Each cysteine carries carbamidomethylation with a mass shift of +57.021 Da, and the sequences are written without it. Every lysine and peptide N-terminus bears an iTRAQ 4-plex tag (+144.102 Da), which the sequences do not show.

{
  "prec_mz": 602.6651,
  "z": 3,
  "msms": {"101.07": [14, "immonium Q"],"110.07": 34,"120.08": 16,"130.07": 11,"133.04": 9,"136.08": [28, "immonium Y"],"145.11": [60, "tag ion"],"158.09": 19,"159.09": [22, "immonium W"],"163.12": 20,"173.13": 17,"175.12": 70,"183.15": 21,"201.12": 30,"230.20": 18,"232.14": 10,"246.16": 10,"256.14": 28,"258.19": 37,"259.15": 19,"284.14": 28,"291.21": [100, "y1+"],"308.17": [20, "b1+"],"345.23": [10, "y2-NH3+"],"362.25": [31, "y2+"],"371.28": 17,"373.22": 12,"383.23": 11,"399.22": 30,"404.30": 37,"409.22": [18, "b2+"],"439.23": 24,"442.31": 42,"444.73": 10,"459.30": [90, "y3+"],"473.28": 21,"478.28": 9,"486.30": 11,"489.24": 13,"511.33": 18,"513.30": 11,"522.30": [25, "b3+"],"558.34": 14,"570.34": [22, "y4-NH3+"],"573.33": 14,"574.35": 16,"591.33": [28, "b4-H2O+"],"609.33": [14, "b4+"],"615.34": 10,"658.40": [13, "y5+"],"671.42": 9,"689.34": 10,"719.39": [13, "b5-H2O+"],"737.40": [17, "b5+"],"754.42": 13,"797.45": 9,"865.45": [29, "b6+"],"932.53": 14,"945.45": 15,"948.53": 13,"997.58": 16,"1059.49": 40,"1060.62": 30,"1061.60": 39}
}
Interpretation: YTLSQQPWAQPAK - 99%
Modified residues: only the fixed ones; Formula: C78[13C]6H128N20[15N]2O22; Calculated mass: 1804.9716 Da; Mass error: +1.1 ppm; Bond coverage: 10 of 12; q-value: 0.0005; Protein's organism: Mus musculus; Observed mass: 1804.973 Da

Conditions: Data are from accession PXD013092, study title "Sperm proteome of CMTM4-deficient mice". organism=Mus musculus. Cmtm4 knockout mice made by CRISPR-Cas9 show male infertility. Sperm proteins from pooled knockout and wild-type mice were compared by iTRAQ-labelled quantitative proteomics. Conditions of this sample: material: sperm; itraq mix: Cmtm4 knockout and wild type. Enzyme used for proteolysis: trypsin. The data come from Q Exactive.